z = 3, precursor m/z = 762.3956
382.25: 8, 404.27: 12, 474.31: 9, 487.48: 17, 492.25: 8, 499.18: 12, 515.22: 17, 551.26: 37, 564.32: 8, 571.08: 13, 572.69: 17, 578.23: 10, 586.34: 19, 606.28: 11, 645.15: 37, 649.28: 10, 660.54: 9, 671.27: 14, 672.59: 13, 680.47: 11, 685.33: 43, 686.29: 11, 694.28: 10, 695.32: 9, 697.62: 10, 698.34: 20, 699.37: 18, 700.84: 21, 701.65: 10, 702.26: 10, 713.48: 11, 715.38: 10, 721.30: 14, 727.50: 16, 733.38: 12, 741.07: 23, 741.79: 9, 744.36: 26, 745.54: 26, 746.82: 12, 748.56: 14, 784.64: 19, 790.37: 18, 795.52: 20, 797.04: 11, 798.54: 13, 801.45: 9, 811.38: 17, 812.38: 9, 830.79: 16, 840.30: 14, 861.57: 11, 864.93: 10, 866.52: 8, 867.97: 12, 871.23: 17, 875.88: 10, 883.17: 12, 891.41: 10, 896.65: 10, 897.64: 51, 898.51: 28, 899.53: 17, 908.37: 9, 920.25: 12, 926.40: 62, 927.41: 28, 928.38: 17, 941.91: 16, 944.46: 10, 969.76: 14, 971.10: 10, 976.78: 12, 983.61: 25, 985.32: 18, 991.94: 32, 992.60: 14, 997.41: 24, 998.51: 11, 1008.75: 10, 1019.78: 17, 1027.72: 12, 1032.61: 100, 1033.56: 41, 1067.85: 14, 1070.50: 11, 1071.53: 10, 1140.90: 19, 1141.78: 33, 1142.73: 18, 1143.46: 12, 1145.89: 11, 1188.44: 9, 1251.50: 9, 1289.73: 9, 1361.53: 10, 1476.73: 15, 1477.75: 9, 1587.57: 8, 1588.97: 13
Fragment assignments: b18-H2O++ at 1032.61, y8 at 926.40, b8 at 897.64, b6 at 685.33, b11++ at 645.15, y5 at 551.26, b10 at 1141.78, b17++ at 991.94, y8 13C at 927.41, b8 13C at 898.51, y13++ at 744.36, y9 at 997.41, y6 at 698.34, b5 at 586.34, b10 13C at 1142.73, y10++ at 572.69, y7 at 811.38, b7 at 798.54, y4 at 404.27, b15++ at 867.97, b12++ at 680.47, y9 13C at 998.51, b6 13C at 686.29, y8-H2O at 908.37, y7 13C at 812.38
Proposed sequence: LPYIVVLVDEFADLM[Oxidation]M[Oxidation]TVGK [99%]
PTMs: oxidation on M15 and oxidation on M16 | Chemical formula: C105H169N21O31S2 | Error: -3.7 ppm | Intensity explained: 41%

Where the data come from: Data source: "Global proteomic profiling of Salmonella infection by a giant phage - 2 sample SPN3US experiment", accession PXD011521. Digested with trypsin. The instrument was LTQ Orbitrap Velos. Expect fragment mass errors of up to 0.5 m/z.